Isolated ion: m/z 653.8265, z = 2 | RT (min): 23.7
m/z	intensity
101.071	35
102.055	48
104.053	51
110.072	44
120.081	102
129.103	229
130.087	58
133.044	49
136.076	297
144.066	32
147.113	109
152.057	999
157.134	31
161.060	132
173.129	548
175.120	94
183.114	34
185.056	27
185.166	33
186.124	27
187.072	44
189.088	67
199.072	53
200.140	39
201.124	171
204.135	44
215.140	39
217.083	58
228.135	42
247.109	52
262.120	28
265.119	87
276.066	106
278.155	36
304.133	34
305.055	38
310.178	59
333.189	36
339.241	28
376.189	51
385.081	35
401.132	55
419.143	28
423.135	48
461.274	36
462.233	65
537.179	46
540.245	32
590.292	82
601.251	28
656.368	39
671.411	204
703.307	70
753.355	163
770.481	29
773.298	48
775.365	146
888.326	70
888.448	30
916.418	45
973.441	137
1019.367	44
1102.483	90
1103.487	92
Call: C[Carbamidomethyl]DFNVPLKEGK [fairly high, 90%]
Chemical formula: C57H91N15O18S | Share of listed intensity explained: 20% | Backbone bonds with an ion: 7 of 10 | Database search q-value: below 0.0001
Fragment assignments: immonium E = 102.055; immonium F = 120.081; y1-H2O = 129.103; y1-NH3 = 130.087; a1 = 133.044; y1 = 147.113; y2-H2O = 186.124; y2 = 204.135; b2 = 276.066; b3 = 423.135; y4 = 461.274; b4 = 537.179; y6 = 671.411; y7 = 770.481

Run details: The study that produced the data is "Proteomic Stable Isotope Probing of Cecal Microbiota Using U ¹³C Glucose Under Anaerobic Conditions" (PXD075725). Recorded for this sample: organism: mouse cecal microbiota; treatment: 100% U-13C glucose labelling; medium: deoxygenated M9 medium with 0.3 g/L sodium thioglycolate; setting: anaerobic incubation. Digest: trypsin. The mass spectrometer used was Orbitrap Fusion Lumos, with HCD as the fragmentation method.